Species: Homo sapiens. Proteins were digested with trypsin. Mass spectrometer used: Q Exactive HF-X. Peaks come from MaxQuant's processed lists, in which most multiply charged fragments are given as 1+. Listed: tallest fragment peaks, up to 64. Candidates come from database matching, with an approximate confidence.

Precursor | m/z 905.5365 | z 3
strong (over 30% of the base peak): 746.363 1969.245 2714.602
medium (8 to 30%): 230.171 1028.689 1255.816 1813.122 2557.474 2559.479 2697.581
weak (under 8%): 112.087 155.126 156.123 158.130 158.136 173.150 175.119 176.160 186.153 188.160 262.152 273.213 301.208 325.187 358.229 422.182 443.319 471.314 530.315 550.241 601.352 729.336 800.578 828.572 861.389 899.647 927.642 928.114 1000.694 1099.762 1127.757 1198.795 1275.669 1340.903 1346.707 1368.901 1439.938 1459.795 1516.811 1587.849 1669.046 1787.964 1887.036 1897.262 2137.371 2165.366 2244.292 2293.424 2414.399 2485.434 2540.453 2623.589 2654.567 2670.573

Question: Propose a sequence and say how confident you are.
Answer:
1. (tmt)-AGIK(tmt)VTVAGLAGK(tmt)DPVQC(cam)SR (prob. 0.99)

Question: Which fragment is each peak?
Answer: y1 at 175.119 | y2 at 262.152 | y3 at 422.182 | y4 at 550.241 | y6 at 746.363 | y7 at 861.389 | y9 at 1275.669 | y10 at 1346.707 | y11 at 1459.795 | y12 at 1516.811 | y13 at 1587.849 | y15 at 1787.964 | y16 at 1887.036 | y17 at 2244.292 | y19 at 2414.399 | b1 at 301.208 | b2 at 358.229 | b3 at 471.314 | b4 at 828.572 | b5 at 927.642 | b6 at 1028.689 | b7 at 1127.757 | b8 at 1198.795 | b9 at 1255.816 | b10 at 1368.901 | b11 at 1439.938 | b14 at 1969.245 | b16 at 2165.366 | b17 at 2293.424 | y6-NH3 at 729.336 | a1 at 273.213 | a3 at 443.319 | a4 at 800.578 | a5 at 899.647 | a6 at 1000.694 | a7 at 1099.762 | a10 at 1340.903 | a16 at 2137.371 | precursor at 2714.602 | internal-PVQ at 325.187 | internal-GK(tmt)D at 530.315 | internal-AGK(tmt)D at 601.352 | R-NH3 immonium at 112.087 | whole tag at 230.171